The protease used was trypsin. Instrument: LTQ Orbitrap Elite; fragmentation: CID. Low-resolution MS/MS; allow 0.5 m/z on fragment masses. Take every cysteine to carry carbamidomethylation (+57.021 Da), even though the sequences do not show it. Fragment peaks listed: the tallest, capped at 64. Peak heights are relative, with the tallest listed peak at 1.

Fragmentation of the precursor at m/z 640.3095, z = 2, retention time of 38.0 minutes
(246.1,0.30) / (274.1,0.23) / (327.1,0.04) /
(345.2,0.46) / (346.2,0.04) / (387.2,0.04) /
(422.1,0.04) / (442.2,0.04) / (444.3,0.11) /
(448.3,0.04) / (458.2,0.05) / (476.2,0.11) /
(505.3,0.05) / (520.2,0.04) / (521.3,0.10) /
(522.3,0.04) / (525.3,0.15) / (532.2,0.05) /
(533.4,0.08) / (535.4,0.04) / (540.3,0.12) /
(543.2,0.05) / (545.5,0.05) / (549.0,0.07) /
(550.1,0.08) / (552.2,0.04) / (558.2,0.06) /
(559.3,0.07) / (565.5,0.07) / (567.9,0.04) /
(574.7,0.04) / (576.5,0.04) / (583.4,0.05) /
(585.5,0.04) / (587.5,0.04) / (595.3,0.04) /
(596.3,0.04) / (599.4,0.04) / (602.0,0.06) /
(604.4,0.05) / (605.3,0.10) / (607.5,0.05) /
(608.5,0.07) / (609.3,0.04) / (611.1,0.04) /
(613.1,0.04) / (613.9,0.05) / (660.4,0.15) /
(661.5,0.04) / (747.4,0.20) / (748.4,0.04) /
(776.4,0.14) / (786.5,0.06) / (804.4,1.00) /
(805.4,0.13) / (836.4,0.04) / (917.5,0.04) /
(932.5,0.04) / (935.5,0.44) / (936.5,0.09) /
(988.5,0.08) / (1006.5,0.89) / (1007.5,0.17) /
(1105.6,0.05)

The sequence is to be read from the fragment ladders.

Given a precursor m/z of 640.3095 and a charge of 2+, the neutral mass equals 1278.604 Da.

From a start of water plus a proton (19.018), the y ions read from the C-terminal end:
y(n) 387.2: +368.2 = a gap, not read here
y(n) 444.3: +57.1 = G
y(n) 559.3: +115.0 = D
y(n) 660.4: +101.1 = T
y(n) 747.4: +87.0 = S
y(n) 804.4: +57.0 = G
y(n) 935.5: +131.1 = M
y(n) 1006.5: +71.0 = A
Going from the last y ion to the whole peptide (MH+): 273.1 = a gap that fits C(+57.02) + L/I, or S + W (order open)

b series, reading in from the N-terminus, initial value a proton (1.007):
b(n) 345.2: +344.2 = a gap, not read here
b(n) 476.2: +131.0 = M
b(n) 533.4: +57.2 = G
b(n) 836.4: +303.0 = a gap that fits F + R, or M(+15.99) + R (order open)
b(n) 1105.6: +269.2 = a gap that fits L/I + R (order open)
What remains between the final b ion and the whole peptide (MH+, less water)? 156.0 = R

Given the precursor mass, the b ion at 1105.6 and the y ion at 387.2 break bonds that are 212.2 apart: a gap that fits D + P, or L/I + V (order open)

Sequence with mass gaps: <273.1>AMGSTDG<212.2>R.

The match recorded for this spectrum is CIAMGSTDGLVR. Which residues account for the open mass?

273.1 Da is C[+57.0215]I, whose residues add up to 273.115.
212.2 Da is LV, whose residues add up to 212.152.
Whole peptide: calculated 1278.606 Da, measured 1278.604.

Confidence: 99%
Marked peaks: 387.2 y(3), 444.3 y(4), 559.3 y(5), 660.4 y(6), 747.4 y(7), 804.4 y(8), 935.5 y(9), 1006.5 y(10), 345.2 b(3), 476.2 b(4), 533.4 b(5), 836.4 b(8), 1105.6 b(11), 786.5 y(8)-H2O, 917.5 y(9)-H2O, 327.1 b(3)-H2O, 458.2 b(4)-H2O, 246.1 a(2), 448.3 a(4), 505.3 a(5), 274.1 b(2) or y(2), 988.5 y(10)-H2O or b(10)-H2O, 661.5 y(6) isotope, 748.4 y(7) isotope, 805.4 y(8) isotope, 936.5 y(9) isotope, 1007.5 y(10) isotope